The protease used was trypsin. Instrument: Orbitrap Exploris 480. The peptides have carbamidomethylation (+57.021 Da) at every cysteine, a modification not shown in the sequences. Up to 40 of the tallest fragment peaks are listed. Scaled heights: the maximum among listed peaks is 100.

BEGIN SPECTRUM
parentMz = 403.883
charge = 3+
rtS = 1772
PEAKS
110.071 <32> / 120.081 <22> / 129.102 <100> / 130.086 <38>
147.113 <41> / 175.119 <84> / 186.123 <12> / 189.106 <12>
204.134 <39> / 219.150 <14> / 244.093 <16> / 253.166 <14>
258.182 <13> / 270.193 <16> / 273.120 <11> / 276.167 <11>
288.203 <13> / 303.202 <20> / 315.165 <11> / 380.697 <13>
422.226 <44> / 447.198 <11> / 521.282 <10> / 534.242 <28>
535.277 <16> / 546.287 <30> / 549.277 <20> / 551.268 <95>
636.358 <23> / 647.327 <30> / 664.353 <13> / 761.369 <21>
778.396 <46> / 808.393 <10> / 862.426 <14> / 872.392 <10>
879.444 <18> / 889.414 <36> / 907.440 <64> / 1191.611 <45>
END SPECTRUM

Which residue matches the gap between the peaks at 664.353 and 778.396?
Between the peaks lies a gap of 114.043, matching asparagine (N), for which the residue mass is 114.043.

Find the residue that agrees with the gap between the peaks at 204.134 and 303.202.
The two peaks differ by 99.068; this matches valine (V), residue mass 99.068.

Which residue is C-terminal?
That is lysine (K).

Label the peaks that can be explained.
m/z 110.07: imm H
m/z 129.10: y1-H2O
m/z 130.09: y1-NH3
m/z 147.11: y1
m/z 186.12: y2-H2O
m/z 204.13: y2
m/z 244.09: int NE
m/z 303.20: y3
m/z 380.70: b6-H2O++
m/z 422.23: b3
m/z 534.24: b4-NH3
m/z 546.29: y5
m/z 551.27: b4
m/z 636.36: a5
m/z 647.33: b5-NH3
m/z 664.35: b5
m/z 761.37: b6-NH3
m/z 778.40: b6
m/z 879.44: a7
m/z 907.44: b7

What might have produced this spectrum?
  QRHEINEVGK | very high

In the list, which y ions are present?
y1, y2, y3 and y5.

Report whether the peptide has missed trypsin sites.
1, on the C-terminal side of R2.

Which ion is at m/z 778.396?
At m/z 778.396 the ion is b6, which denotes the first 6 residues (QRHEIN), charge 1+.

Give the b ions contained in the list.
b3, b4, b5, b6 and b7.